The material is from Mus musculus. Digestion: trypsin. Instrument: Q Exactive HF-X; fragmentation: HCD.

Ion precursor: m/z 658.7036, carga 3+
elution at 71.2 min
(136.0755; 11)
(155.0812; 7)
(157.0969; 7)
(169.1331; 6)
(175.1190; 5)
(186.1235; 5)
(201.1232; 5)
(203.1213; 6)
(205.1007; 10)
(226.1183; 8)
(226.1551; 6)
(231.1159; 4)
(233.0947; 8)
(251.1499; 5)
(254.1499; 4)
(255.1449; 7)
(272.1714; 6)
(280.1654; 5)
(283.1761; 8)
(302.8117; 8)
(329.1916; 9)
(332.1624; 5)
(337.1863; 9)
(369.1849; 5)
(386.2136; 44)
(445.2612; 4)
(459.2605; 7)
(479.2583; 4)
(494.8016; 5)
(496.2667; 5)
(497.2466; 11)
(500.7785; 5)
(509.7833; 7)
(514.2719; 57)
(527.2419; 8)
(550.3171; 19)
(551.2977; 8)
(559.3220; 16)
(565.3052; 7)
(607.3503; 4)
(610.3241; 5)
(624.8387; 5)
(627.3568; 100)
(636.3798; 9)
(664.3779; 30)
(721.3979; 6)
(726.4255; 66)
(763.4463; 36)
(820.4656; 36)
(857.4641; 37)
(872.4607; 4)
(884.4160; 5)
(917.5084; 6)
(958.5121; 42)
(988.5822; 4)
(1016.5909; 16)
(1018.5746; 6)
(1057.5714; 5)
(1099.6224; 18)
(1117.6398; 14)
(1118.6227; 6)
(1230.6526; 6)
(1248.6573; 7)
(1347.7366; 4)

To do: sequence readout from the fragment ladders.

The precursor ion at m/z 658.7036 carries charge 3+, so its neutral mass is 1973.089 Da.

The y ladder begins at 19.018 (water plus a proton) and is read from the C-terminus:
y1 175.1190: +156.1012 = R
y2 272.1714: +97.0524 = P
y3 329.1916: +57.0202 = G
y4 386.2136: +57.0220 = G
y5 514.2719: +128.0583 = Q
y6 627.3568: +113.0849 = L/I
y7 726.4255: +99.0687 = V
y8 857.4641: +131.0386 = M
y9 958.5121: +101.0480 = T
y10 1057.5714: +99.0593 = V
The last y ion falls 916.52 short of MH+, which corresponds to a gap (residues unknown)

b series read N-terminus first; origin at a proton (1.007):
b(n) 157.0969: +156.0896 = tentatively R, or G + V, order unknown
b(n) 551.2977: +394.2008 = a gap (residues unknown)
b(n) 664.3779: +113.0802 = L/I
b(n) 763.4463: +99.0684 = V
b(n) 820.4656: +57.0193 = G
b(n) 917.5084: +97.0428 = P
b(n) 1016.5909: +99.0825 = V
b(n) 1117.6398: +101.0489 = T
b(n) 1347.7366: +230.0968 = tentatively E + T, or M + V, order unknown

That gives [156.0896][394.2008]LVGPVTMVLQGGPR; these steps do not settle the rest. Each L may be isoleucine.

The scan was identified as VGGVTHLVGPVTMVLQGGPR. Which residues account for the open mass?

156.0896: VG, 156.090 by calculation
394.2008: GVTH, 394.196 by calculation
Whole peptide: calculated 1973.088 Da, measured 1973.089.

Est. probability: 0.99
Peak identities: 155.0812 internal GP, 157.0969 b2, 175.1190 y1, 186.1235 a3, 201.1232 internal VT, 203.1213 internal MV-CO, 205.1007 internal TM-CO, 231.1159 internal MV, 233.0947 internal TM, 251.1499 internal HL, 254.1499 internal VGP, 255.1449 y2-NH3, 272.1714 y2, 329.1916 y3, 332.1624 internal VTM, 369.1849 y4-NH3, 386.2136 y4, 459.2605 b10++, 497.2466 y5-NH3, 514.2719 y5, 550.3171 b12-H2O++, 551.2977 b6, 559.3220 b12++, 610.3241 y6-NH3, 624.8387 b13++, 627.3568 y6, 636.3798 a7, 664.3779 b7, 726.4255 y7, 763.4463 b8, 820.4656 b9, 857.4641 y8, 917.5084 b10, 958.5121 y9, 1016.5909 b11, 1057.5714 y10, 1099.6224 b12-H2O, 1117.6398 b12, 1230.6526 b13-H2O, 1248.6573 b13, 1347.7366 b14